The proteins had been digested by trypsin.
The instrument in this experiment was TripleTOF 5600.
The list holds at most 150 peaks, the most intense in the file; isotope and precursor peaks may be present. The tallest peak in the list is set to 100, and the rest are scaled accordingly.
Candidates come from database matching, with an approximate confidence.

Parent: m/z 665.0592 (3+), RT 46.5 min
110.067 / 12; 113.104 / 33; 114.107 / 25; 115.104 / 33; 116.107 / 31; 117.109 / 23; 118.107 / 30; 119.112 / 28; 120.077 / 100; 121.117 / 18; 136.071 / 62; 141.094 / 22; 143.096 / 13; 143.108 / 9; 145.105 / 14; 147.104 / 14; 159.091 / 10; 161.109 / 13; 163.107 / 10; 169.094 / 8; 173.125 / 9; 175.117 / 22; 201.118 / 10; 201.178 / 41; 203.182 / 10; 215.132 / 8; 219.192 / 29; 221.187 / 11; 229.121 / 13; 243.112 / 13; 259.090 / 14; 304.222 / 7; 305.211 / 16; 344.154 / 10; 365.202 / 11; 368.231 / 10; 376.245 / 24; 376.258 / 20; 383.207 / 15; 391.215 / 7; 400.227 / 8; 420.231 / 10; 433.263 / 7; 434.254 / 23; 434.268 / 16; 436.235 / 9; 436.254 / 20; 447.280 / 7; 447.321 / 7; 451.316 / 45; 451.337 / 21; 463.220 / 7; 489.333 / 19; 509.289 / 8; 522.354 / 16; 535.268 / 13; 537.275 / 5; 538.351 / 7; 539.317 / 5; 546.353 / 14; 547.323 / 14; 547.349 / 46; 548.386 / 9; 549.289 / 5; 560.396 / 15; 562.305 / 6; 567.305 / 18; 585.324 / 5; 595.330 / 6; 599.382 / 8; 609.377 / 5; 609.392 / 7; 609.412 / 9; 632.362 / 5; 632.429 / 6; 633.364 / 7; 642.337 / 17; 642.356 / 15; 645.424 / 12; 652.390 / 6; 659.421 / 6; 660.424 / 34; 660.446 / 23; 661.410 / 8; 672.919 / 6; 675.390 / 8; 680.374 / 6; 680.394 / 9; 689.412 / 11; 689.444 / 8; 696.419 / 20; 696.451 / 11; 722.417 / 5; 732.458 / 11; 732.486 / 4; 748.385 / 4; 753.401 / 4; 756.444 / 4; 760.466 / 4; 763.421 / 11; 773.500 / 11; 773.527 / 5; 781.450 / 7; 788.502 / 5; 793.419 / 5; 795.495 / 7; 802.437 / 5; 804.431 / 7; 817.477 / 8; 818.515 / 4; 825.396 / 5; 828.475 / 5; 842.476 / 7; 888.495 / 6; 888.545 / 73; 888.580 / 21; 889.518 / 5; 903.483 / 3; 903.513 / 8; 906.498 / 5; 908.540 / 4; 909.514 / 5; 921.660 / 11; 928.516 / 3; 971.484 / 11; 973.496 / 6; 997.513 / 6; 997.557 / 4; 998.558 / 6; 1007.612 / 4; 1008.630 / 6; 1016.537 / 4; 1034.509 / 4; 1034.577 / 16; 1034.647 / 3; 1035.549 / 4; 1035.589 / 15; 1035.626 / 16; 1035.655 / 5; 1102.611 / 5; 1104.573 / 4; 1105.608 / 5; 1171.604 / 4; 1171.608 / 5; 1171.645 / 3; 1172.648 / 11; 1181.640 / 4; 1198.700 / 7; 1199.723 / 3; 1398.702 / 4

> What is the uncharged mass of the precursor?
Neutral mass = 3 × (m/z − 1.00728) = 1992.156 Da.

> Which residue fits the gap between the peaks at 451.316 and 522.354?
The spacing of 71.038 matches alanine (A), whose residue mass is 71.037.

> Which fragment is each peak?
y1 +K[+304.2054] at 451.316; y2 +A at 522.354; y3 +S at 609.392; y4 +S at 696.419; y5 +V at 795.495; y7 +FY at 1105.608; b1 +[+304.2054]-E at 434.254; b2 +L at 547.349; b3 +L at 660.424; b4 +L at 773.500; b5 +D at 888.545; a3 at 632.429; intact tag at 305.211; reporter at 113.104; reporter at 114.107; reporter at 115.104; reporter at 116.107; reporter at 117.109; reporter at 118.107; reporter at 119.112; reporter at 121.117

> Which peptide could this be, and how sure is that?
[+304.2054]-ELLLDFYVSSAK[+304.2054]
Probability correct: 99%

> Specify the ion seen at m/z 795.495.
m/z 795.495 is due to y5, that is, the last 5 residues (VSSAK), charge 1+.